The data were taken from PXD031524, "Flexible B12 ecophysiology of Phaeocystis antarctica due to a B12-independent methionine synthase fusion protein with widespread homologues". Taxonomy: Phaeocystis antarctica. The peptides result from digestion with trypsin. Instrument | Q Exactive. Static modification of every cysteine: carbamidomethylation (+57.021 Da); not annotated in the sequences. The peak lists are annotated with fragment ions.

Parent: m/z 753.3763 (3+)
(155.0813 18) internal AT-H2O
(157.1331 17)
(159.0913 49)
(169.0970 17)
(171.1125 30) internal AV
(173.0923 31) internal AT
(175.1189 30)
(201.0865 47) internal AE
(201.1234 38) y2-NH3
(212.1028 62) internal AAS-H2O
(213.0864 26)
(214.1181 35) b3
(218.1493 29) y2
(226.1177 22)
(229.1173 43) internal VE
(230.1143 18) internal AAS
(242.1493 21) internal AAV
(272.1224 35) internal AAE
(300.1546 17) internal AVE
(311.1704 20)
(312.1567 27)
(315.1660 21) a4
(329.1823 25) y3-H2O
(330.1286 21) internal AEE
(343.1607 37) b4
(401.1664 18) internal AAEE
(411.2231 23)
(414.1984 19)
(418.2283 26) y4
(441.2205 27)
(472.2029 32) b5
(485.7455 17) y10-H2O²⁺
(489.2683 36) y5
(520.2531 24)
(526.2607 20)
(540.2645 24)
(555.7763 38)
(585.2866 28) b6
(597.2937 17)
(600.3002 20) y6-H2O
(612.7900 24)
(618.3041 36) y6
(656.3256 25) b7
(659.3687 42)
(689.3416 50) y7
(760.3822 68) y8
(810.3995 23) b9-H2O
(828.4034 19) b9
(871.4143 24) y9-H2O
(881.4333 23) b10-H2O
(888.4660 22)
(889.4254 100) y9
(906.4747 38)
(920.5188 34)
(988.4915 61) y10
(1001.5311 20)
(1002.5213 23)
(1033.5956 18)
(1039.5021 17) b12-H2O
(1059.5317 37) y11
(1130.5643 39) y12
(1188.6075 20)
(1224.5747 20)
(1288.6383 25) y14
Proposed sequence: AAAEELAATAASAAAVEAAEAAEAK (0.99)
Modifications: none; Precursor error: -0.1 ppm; Intensity explained: 65%; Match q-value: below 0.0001; Protein: Uncharacterized protein (PANT1444_LOCUS1936, A0A7S0H7E6); Position in protein: 136-160; Precursor neutral mass: 2257.107 Da